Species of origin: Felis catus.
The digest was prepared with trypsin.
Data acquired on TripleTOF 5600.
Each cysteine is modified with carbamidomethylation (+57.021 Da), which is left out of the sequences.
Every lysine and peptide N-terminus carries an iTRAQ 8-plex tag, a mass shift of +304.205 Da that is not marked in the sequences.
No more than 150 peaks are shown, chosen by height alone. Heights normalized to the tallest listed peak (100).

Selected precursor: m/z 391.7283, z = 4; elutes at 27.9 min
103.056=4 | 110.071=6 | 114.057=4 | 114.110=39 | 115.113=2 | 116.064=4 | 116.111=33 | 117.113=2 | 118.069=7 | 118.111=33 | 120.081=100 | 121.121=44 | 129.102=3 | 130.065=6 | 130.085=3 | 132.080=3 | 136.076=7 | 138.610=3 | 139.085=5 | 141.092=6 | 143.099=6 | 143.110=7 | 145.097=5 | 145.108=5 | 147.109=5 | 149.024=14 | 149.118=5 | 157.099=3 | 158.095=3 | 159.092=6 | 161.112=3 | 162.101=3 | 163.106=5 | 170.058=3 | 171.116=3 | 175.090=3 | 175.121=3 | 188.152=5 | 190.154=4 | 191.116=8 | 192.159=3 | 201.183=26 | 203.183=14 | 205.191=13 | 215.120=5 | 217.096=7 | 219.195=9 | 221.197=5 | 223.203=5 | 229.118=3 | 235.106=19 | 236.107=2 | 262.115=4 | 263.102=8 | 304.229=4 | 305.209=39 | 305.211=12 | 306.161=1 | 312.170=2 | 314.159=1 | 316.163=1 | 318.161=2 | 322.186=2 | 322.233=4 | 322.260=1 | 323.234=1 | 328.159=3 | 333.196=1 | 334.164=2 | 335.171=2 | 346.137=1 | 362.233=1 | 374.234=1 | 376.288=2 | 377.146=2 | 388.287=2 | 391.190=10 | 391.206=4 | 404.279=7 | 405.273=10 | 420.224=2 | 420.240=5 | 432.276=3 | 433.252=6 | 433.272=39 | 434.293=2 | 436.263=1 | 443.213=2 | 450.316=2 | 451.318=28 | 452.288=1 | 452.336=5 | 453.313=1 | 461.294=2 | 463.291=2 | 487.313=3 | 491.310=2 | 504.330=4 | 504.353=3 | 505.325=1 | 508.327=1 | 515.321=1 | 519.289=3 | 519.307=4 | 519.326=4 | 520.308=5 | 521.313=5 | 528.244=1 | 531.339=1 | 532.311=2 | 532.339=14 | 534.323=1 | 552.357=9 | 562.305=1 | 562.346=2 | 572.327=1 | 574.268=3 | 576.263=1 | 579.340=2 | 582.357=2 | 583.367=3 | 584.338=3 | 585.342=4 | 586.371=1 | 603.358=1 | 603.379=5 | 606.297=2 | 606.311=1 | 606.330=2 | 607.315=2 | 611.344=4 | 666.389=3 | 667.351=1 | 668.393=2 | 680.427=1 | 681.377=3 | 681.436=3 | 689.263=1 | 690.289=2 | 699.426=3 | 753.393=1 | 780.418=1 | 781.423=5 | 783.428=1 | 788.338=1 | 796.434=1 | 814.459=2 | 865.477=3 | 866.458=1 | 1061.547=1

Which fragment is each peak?
* 451.32 = y1 +K
* 552.36 = y2 +T
* 699.43 = y3 +F
* 814.46 = y4 +D
* 433.27 = b1 +Q
* 532.34 = b2 +V
* 603.38 = b3 +A
* 865.48 = b5 +FD
* 434.29 = y1-NH3
* 681.44 = y3-H2O
* 796.43 = y4-H2O
* 515.32 = b2-NH3
* 405.27 = a1
* 504.35 = a2
* 305.21 = tag ion
* 114.11 = tag reporter
* 115.11 = tag reporter
* 116.11 = tag reporter
* 117.11 = tag reporter
* 118.11 = tag reporter
* 121.12 = tag reporter

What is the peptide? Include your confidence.
QVAFDFTK - 99%